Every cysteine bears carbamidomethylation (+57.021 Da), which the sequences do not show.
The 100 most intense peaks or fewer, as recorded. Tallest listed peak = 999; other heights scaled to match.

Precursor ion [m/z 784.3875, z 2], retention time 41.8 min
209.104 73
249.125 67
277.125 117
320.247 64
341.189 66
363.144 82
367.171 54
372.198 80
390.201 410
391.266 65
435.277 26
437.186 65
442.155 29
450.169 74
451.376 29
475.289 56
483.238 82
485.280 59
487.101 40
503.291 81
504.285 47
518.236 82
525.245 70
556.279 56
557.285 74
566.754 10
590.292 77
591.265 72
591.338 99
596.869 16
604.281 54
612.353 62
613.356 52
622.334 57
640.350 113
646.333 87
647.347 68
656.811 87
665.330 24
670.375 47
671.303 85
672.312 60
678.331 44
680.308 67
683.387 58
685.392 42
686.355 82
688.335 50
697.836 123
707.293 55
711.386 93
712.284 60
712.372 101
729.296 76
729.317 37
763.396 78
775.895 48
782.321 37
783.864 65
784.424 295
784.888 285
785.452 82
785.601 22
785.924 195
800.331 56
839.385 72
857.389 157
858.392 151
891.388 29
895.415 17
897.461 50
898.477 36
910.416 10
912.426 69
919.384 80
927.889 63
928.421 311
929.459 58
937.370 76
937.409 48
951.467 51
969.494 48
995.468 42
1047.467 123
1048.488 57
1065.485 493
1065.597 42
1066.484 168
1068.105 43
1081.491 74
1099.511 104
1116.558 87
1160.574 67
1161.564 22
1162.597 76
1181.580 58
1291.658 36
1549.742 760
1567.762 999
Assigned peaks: 341.189 (y3+ +GHK), 556.279 (y5+ +SQ), 671.303 (y6+ +D), 857.389 (y7+ +W), 928.421 (y8+ +A), 1065.485 (y9+ +H), 1291.658 (y11+ +II), 646.333 (y11++), 390.201 (b3+ +EFI), 503.291 (b4+ +I), 640.350 (b5+ +H), 711.386 (b6+ +A), 897.461 (b7+ +W), 1099.511 (b9+ +DS), 839.385 (y7-H2O+), 910.416 (y8-H2O+), 1047.467 (y9-H2O+), 1160.574 (y10-H2O+), 372.198 (b3-H2O+), 485.280 (b4-H2O+), 622.334 (b5-H2O+), 1081.491 (b9-H2O+), 249.125 (a2+), 475.289 (a4+), 612.353 (a5+), 683.387 (a6+), 1567.762 (parent+), 672.312 (y6+ isotope), 858.392 (y7+ isotope), 1066.484 (y9+ isotope)
Proposed sequence: EFIIHAWDSQGHK [99%]
Matched intensity: 45%
Bonds covered: 9 of 12
Observed mass: 1566.760 Da

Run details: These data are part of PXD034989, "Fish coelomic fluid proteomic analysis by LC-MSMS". Digested with trypsin. Instrument = timsTOF Pro.